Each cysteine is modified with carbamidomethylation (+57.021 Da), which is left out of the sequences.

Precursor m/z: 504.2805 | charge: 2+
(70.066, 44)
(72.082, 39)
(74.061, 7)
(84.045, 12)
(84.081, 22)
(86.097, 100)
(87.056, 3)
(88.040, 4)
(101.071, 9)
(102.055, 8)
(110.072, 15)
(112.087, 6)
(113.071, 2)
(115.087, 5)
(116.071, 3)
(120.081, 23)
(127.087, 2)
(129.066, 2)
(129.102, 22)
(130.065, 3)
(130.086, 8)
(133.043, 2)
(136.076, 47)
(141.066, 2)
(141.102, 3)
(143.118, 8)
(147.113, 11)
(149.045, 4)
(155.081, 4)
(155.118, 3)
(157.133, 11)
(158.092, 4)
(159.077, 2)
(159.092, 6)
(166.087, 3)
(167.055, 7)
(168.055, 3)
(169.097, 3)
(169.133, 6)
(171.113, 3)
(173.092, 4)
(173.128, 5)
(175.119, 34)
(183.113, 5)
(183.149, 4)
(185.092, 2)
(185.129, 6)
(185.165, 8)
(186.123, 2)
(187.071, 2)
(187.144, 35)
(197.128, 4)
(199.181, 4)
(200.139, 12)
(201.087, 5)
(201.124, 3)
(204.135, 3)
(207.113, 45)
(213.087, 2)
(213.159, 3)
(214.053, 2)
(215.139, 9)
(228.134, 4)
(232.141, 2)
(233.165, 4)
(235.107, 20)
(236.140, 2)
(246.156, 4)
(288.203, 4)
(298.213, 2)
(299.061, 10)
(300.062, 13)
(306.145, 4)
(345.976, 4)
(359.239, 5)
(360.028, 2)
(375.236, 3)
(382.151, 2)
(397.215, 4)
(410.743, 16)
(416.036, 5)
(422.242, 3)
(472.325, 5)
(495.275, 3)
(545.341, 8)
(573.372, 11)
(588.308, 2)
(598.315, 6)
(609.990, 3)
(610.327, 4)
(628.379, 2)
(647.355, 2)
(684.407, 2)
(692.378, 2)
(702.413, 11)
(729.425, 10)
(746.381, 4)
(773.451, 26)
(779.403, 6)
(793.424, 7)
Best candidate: AYAETILAR (99%)
Theoretical neutral mass: 1006.5447 Da
Error: +1.7 ppm
Intensity explained: 39%
Bonds covered: 7 of 8
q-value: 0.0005
Observed mass: 1006.546 Da
Order taken from the database: A1-Y2
Explained peaks:
Imm-T: 74.061
Imm-E-H2O: 84.045
Imm-L/I: 86.097
Imm-E: 102.055
Imm-R-NH3: 112.087
Imm-Y: 136.076
y1-NH3: 158.092
y1: 175.119
a2: 207.113
b2: 235.107
y2: 246.156
internal-ILA: 298.213
b3: 306.145
y3: 359.239
y4: 472.325
p-H2O 2+: 495.275
y5: 573.372
y6-H2O: 684.407
y6: 702.413
y7: 773.451

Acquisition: Organism: Moorella thermoacetica ATCC 39073. Sample conditions: strain: ATCC 39073; material: spores; treatment: sporulation at 55 °C; medium: meat liver agar; extract: total spore protein extract. Peptides were generated by digestion with trypsin. Instrument used: Exactive Plus. Fragmentation used: HCD.